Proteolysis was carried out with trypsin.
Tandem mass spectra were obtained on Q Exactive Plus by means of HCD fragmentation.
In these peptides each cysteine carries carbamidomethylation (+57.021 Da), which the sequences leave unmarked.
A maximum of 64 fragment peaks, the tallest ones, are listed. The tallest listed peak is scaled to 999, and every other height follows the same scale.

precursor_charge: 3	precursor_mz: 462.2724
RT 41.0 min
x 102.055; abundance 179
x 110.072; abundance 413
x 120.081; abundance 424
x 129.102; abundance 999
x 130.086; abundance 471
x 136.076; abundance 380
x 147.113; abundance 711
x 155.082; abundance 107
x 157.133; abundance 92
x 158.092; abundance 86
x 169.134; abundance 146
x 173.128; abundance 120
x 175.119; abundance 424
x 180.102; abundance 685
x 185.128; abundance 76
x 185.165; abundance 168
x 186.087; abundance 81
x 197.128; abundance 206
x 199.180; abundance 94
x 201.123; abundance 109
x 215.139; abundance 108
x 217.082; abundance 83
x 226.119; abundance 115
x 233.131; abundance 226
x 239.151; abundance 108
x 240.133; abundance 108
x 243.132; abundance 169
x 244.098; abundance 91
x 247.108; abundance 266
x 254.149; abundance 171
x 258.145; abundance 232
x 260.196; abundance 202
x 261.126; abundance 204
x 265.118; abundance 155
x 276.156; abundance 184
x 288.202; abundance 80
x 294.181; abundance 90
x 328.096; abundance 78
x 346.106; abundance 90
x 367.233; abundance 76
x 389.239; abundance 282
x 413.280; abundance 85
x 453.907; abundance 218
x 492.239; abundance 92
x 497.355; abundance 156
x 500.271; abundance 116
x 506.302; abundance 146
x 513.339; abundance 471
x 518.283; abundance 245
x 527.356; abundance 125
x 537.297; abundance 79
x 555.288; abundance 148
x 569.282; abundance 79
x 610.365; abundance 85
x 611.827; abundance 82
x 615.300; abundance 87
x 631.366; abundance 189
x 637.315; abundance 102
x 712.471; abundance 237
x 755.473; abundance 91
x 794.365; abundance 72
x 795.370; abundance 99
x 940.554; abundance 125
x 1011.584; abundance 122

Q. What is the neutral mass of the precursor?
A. 1383.795 Da, i.e. (m/z − 1.00728) × 3.

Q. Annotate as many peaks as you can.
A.
147.113 → y1
260.196 → y2
513.339 → y5
755.473 → y7
940.554 → y9
1011.584 → y10
506.302 → y10(2+)
261.126 → b2
129.102 → y1-H2O
130.086 → y1-NH3
197.128 → b2-CH4SO
233.131 → a2
254.149 → int PGV
367.233 → int PGVL

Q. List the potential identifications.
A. IM(+15.99)IANANKPGVLK
Probability correct: 0.99
Alternative assignments: none

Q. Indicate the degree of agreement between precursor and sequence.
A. Theory gives m/z 462.2709; the error is then +3.3 ppm.

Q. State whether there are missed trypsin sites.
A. No, none.

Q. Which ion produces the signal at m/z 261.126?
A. m/z 261.126 is b2: the first 2 residues (IM), charge 1+.